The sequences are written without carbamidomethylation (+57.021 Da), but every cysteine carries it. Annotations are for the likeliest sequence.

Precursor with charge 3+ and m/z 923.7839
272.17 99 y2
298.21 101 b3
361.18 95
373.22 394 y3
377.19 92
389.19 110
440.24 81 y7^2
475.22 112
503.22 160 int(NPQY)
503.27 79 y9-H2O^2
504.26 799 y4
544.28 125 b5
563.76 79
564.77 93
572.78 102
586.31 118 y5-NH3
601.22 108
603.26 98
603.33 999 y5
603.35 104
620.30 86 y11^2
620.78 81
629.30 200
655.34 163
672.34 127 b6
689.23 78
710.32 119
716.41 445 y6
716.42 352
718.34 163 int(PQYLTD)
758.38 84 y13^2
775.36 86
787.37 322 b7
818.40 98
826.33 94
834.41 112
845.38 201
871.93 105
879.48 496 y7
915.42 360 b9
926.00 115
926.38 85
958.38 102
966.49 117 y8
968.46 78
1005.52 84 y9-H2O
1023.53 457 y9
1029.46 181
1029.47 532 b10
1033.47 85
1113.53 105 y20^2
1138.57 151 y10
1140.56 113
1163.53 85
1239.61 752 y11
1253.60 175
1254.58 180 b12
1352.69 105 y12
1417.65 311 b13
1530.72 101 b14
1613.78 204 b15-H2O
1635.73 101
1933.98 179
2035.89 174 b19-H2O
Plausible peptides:
  LAIMDQDGANPQYLTDGSYIVMTPR	firm, 99%
Calculated monoisotopic mass: 2768.3150 Da
Precursor error: +5.4 ppm
Bond coverage: 18 of 24
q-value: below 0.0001
Protein match: Tol-Pal system protein TolB (tolB, Q9A3H4)
Protein positions: 183-207
Protein's organism: Caulobacter vibrioides
Observed mass: 2768.330 Da
Residues the ladder does not order: L1-I3, M4-D5, G8-A9, P11-Q12, P24-R25

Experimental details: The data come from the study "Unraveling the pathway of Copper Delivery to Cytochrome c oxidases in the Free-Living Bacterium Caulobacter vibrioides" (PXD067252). Source organism: Caulobacter vibrioides NA1000. Experimental condition: strain: NA1000; material: whole cells. The proteins underwent trypsin digestion. MS instrument: timsTOF Pro.